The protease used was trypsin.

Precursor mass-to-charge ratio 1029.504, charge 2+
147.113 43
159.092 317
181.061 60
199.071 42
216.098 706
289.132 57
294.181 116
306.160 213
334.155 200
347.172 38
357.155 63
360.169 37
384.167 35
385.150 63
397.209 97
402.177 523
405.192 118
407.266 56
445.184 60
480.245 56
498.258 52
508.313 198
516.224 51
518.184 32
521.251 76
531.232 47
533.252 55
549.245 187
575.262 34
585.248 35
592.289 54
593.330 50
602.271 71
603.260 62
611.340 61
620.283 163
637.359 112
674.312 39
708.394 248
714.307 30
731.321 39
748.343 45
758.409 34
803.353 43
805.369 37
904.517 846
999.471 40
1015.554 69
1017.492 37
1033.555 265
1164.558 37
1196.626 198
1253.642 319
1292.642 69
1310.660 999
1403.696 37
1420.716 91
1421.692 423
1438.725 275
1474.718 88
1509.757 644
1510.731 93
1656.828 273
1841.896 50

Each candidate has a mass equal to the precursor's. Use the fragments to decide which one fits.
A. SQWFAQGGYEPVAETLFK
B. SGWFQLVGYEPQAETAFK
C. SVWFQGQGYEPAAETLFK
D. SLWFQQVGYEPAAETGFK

SQWFAQGGYEPVAETLFK (A).

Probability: 0.99
Peaks accounted for: 147.11 is y1, 159.09 is immonium W, 199.07 is b2-NH3, 216.10 is b2, 294.18 is y2, 306.16 is int(WF-CO), 334.16 is int(WF), 347.17 is int(FAQ), 384.17 is b3-H2O, 385.15 is b3-NH3, 397.21 is int(EPVA), 402.18 is b3, 405.19 is int(WFA), 407.27 is y3, 498.26 is int(PVAET), 508.31 is y4, 521.25 is a4, 531.23 is b4-H2O, 533.25 is int(QWFA), 549.25 is b4, 592.29 is a5, 602.27 is b5-H2O, 603.26 is b5-NH3, 611.34 is int(PVAETL), 620.28 is b5, 637.36 is y5, 708.39 is y6, 731.32 is b6-NH3, 748.34 is b6, 805.37 is b7, 904.52 is y8, 1015.55 is y9-H2O, 1033.56 is y9, 1196.63 is y10, 1253.64 is y11, 1292.64 is y12-H2O, 1310.66 is y12, 1420.72 is y13-H2O, 1421.69 is y13-NH3, 1438.73 is y13, 1509.76 is y14, 1656.83 is y15